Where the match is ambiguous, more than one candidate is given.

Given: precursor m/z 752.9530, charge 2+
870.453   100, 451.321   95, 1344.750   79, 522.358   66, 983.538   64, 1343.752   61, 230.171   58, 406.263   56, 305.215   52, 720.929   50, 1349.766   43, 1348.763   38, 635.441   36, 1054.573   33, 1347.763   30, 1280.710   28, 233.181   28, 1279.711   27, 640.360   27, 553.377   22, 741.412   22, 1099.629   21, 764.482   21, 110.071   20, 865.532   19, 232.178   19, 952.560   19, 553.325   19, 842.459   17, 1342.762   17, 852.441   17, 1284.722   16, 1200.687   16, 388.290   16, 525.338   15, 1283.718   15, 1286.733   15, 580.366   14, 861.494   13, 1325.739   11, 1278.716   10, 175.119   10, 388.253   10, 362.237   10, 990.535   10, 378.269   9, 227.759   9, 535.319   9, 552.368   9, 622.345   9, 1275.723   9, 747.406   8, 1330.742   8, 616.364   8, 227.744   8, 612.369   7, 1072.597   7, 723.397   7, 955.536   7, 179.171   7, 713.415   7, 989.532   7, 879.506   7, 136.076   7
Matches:
1. [TMTpro]-TFSTEIAK[TMTpro]	high, 90%
PTMs: a TMTpro tag on the N-terminus and a TMTpro tag on K8
Molecular formula: C56[13C]14H115N11[15N]4O20
Theoretical neutral mass: 1503.8794 Da
Matched intensity: 49%
Backbone bonds with an ion: 7 of 7
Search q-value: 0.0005
Organism: Homo sapiens
Precursor neutral mass: 1503.891 Da
Residues whose order the peaks leave open: none
Fragment assignments: 870.453 -> b5 | 451.321 -> y1 | 522.358 -> y2 | 983.538 -> b6 | 406.263 -> b1 | 305.215 -> tag ion | 635.441 -> y3 | 1054.573 -> b7 | 640.360 -> b3 | 741.412 -> b4 | 1099.629 -> y7 | 764.482 -> y4 | 865.532 -> y5 | 952.560 -> y6 | 553.325 -> b2 | 842.459 -> a5 | 852.441 -> b5-H2O | 525.338 -> a2 | 378.269 -> a1 | 535.319 -> b2-H2O | 622.345 -> b3-H2O | 612.369 -> a3 | 723.397 -> b4-H2O | 955.536 -> a6 | 713.415 -> a4

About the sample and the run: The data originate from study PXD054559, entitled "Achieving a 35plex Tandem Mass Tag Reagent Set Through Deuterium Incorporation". Biological source: Homo sapiens. Conditions of this sample: material: cells. Digest: trypsin. Ions fragmented via HCD.